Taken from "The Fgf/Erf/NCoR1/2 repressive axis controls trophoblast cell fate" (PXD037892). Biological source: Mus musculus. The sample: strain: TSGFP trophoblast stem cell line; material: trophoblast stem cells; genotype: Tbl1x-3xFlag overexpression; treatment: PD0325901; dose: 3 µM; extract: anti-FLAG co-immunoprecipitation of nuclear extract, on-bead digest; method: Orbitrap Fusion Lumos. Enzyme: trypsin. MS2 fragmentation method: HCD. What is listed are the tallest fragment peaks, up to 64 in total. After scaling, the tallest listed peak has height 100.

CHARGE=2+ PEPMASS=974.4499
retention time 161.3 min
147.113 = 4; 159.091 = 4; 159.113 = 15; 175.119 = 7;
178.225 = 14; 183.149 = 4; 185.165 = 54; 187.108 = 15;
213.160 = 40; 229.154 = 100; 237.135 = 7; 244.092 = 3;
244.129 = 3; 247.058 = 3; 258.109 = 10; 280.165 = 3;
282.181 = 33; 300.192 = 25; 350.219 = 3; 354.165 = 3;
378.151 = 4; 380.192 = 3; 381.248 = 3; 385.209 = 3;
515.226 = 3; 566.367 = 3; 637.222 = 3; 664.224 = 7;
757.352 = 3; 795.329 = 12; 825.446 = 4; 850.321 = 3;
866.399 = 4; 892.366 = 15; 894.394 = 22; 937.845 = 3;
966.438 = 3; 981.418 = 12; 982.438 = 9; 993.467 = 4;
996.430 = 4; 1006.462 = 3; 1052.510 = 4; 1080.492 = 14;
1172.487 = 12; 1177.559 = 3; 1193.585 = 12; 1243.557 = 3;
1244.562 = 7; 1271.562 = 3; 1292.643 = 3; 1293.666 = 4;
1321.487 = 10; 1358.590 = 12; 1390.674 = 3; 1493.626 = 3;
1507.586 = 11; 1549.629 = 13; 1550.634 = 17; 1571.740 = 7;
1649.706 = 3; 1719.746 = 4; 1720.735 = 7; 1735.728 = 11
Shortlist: {"IVSVGDDQEIHVYDC(+45.99)PI": "99%"}
Modifications: methylthio (MMTS) blocking on C15 | Error: +5.1 ppm | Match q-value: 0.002 | Precursor neutral mass: 1946.885 Da
Fragment matches: 159.113 is VS-28 internal, 185.165 is a2, 187.108 is VS internal, 213.160 is b2, 229.154 is y2, 237.135 is HV internal, 244.092 is DQ internal, 244.129 is SVG internal, 247.058 is C(+45.99)P internal, 258.109 is QE internal, 282.181 is b3-18, 300.192 is b3, 350.219 is IHV internal, 378.151 is y3, 380.192 is EIH internal, 381.248 is b4-18, 515.226 is HVYD internal, 892.366 is y7, 1193.585 is b11, 1292.643 is b12, 1549.629 is y13, 1550.634 is y13 isotope, 1719.746 is b15, 1720.735 is b15 isotope, 1735.728 is y15